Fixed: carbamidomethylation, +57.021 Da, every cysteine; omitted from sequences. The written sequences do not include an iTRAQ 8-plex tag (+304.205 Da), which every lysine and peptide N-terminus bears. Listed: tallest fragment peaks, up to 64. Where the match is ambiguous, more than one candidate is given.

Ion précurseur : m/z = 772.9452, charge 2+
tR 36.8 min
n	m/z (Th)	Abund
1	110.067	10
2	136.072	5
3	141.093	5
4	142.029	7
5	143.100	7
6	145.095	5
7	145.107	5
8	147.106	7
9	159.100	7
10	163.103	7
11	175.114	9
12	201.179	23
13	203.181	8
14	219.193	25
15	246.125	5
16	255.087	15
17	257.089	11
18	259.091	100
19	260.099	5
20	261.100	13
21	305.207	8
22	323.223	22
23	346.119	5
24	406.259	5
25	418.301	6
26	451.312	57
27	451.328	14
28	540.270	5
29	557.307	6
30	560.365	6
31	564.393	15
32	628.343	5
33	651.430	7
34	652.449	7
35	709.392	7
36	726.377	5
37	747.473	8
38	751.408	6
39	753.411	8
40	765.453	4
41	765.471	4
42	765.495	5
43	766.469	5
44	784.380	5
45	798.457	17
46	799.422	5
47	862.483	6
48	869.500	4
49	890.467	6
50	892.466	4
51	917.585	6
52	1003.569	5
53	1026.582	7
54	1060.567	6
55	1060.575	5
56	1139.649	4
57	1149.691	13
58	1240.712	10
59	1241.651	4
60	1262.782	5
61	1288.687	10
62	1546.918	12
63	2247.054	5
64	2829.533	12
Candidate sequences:
  TILDGLAPLGDR (confidence 90%)
Calculated monoisotopic mass: 1543.8877 Da
Backbone bonds with an ion: 5 of 11
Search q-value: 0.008
Order not shown by the fragments: L3-D4, G5-L6, P8-R12
Fragment matches:
* 406.259 = b1
* 557.307 = y5
* 628.343 = y6
* 747.473 = b4
* 798.457 = y8
* 1026.582 = y10
* 1139.649 = y11

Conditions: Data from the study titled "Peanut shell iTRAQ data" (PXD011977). The sample was sourced from Arachis hypogaea. Conditions of this sample: run type: fraction series; material: shell; extract: high-pH reversed-phase peptide fraction; itraq channels: mixed treatment conditions. Protease: trypsin. The data come from TripleTOF 5600.